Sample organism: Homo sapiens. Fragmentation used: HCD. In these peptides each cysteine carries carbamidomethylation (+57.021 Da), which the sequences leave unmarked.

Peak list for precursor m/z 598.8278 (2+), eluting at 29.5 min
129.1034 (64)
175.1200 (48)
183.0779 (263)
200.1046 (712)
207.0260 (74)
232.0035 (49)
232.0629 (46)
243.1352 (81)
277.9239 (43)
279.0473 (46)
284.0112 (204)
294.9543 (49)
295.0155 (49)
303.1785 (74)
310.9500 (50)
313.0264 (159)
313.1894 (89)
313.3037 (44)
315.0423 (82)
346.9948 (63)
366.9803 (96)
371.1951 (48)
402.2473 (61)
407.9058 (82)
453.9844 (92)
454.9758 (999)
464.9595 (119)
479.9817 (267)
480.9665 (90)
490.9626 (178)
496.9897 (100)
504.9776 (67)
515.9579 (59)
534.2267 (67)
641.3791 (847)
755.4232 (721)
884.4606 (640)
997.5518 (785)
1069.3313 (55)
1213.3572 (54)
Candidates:
  AQLENPAAVQR [0.99]
Mods: none
Formula: C50H85N17O17
Calculated monoisotopic mass: 1195.6309 Da
Backbone bonds with an ion: 7 of 10
Species: Homo sapiens
Observed mass: 1195.641 Da
Order taken from the database: A1-Q2, P6-A8
Fragment matches:
- y6, 641.3791
- y9, 997.5518
- y7, 755.4232
- b2, 200.1046
- y8, 884.4606
- b2-NH3, 183.0779
- b3, 313.1894
- internal LE, 243.1352
- y2, 303.1785
- y3, 402.2473
- internal QLE, 371.1951
- y1, 175.1200